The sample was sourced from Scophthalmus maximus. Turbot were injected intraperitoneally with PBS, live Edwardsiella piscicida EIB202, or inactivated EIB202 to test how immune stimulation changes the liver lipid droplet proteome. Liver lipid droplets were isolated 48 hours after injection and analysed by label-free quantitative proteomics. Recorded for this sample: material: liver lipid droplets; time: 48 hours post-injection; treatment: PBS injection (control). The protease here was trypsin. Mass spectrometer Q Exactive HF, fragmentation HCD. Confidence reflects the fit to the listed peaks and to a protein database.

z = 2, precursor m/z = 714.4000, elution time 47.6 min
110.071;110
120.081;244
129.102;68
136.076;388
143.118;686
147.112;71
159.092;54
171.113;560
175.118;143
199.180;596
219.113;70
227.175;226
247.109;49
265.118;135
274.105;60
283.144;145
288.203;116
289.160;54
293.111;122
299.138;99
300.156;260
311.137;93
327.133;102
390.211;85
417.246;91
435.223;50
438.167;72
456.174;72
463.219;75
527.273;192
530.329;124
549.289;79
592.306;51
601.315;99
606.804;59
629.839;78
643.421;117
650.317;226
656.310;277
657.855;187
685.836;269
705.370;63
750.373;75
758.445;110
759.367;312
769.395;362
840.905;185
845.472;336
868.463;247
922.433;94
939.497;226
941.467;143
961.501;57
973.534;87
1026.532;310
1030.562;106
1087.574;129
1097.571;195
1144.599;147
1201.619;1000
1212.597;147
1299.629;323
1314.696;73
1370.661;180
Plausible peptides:
1) ILGGGGQSDILELR [0.99]
Formula: C61H106N18O21; Theoretical neutral mass: 1426.7780 Da; Precursor neutral mass: 1426.785 Da; Residues the ladder does not order: none
Peaks accounted for:
| m/z | ion |
|---|---|
| 175.118 | y1 |
| 288.203 | y2 |
| 417.246 | y3 |
| 530.329 | y4 |
| 643.421 | y5 |
| 758.445 | y6 |
| 845.472 | y7 |
| 973.534 | y8 |
| 1030.562 | y9 |
| 1087.574 | y10 |
| 1144.599 | y11 |
| 1201.619 | y12 |
| 601.315 | y12++ |
| 1314.696 | y13 |
| 657.855 | y13++ |
| 227.175 | b2 |
| 592.306 | y12-H2O++ |
| 199.180 | a2 |
Probable co-eluting peptide: AVEYYFASDASAVIEHTNR [z=3] - b2 171.113, y2 289.160, b3 300.156, y3 390.211, b4 463.219, y4 527.273, y5 656.310, y6 769.395, y7 868.463, y8 939.497, y9 1026.532, y10 1097.571, y11 1212.597, y12 1299.629, y13 1370.661